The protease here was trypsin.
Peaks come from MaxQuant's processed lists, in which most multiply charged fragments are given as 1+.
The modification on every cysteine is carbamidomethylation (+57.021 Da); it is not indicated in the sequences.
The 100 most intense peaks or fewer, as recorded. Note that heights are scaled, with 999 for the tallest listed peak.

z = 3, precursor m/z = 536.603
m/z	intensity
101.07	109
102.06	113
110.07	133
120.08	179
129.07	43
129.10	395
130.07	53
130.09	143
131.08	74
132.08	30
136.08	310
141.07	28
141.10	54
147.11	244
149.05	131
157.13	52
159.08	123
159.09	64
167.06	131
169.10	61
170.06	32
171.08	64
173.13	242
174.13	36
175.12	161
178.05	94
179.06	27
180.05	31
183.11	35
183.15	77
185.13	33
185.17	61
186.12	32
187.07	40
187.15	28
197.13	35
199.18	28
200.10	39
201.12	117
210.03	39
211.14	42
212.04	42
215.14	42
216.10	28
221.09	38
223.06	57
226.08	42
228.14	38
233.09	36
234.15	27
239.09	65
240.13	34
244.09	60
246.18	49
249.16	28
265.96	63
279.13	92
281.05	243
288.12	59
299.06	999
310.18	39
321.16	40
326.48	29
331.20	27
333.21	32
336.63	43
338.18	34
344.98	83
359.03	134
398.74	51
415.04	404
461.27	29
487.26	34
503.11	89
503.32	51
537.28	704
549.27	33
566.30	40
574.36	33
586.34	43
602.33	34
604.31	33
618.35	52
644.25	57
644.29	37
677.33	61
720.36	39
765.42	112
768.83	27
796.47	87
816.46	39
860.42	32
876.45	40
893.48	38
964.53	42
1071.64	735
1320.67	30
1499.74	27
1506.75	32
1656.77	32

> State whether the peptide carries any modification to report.
No, there is none to report.

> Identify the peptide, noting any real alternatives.
TGELNEAQFDEKVK (99%)

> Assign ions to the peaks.
Q immonium = 101.07 | E immonium = 102.06 | F immonium = 120.08 | y1-H2O = 129.10 | y1-NH3 = 130.09 | a2 = 131.08 | b2-H2O = 141.07 | y1 = 147.11 | b2 = 159.08 | y2 = 246.18 | b3 = 288.12 | y4 = 503.32 | y10++ = 604.31 | y5 = 618.35 | b6 = 644.29 | y6 = 765.42 | y7-NH3 = 876.45 | y7 = 893.48 | y11 = 1320.67 | y13 = 1506.75

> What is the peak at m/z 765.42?
You are looking at y6 at m/z 765.42, which corresponds to the last 6 residues (FDEKVK), charge 1+.

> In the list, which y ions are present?
y1, y2, y4, y5, y6, y7, y10, y11 and y13.